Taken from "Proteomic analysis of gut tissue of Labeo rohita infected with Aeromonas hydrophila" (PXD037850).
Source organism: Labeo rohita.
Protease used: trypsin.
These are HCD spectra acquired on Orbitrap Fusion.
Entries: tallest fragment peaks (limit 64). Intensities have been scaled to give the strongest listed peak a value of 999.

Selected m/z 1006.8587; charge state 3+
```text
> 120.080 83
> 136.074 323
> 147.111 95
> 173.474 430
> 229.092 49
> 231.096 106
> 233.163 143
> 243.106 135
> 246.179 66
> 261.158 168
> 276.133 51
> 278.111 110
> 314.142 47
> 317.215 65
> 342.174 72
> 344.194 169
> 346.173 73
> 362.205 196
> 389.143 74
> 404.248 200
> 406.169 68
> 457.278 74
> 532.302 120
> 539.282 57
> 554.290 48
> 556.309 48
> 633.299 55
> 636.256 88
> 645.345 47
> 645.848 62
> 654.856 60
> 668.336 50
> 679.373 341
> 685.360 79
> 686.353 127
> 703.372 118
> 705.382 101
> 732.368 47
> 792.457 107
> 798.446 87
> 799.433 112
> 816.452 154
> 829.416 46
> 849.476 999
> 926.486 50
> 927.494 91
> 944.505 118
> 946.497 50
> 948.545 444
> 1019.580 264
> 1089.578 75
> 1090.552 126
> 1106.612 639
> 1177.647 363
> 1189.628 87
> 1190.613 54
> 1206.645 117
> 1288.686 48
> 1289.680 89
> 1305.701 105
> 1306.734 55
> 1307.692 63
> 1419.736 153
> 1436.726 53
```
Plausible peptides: {"FLTINNIQYVTEYNQASAVGLFQSAVK": "99%"}
PTMs: none; Elemental formula: C138H212N34O42; Cleavages seen: 22 of 26; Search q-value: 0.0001; Source protein: Endoplasmic reticulum resident protein 27 (H4Q32_011624, A0ABQ8MJW8); Residues: 336-362; Species: Labeo rohita; Observed mass: 3017.554 Da; Order not shown by the fragments: F1-L2, I4-N6, Y9-V10
Identified fragments:
120.080,immonium F
136.074,immonium Y
147.111,y1+
229.092,internal-NN
231.096,internal-TE
233.163,a2+
243.106,internal-NQ
246.179,y2+
261.158,b2+
276.133,internal-FQ
278.111,internal-YN
314.142,internal-NQA
317.215,y3+
342.174,internal-INN
344.194,b3-H2O+
362.205,b3+
404.248,y4+
406.169,internal-YNQ
457.278,b4-H2O+
532.302,y5+
679.373,y6+
685.360,b6-H2O+
686.353,b6-NH3+
703.372,b6+
792.457,y7+
798.446,b7-H2O+
799.433,b7-NH3+
816.452,b7+
849.476,y8+
927.494,b8-NH3+
944.505,b8+
948.545,y9+
1019.580,y10+
1089.578,b9-H2O+
1090.552,b9-NH3+
1106.612,y11+
1177.647,y12+
1189.628,b10-NH3+
1206.645,b10+
1288.686,y13-NH3+
1289.680,b11-H2O+
1305.701,y13+
1307.692,b11+
1419.736,y14+
1436.726,b12+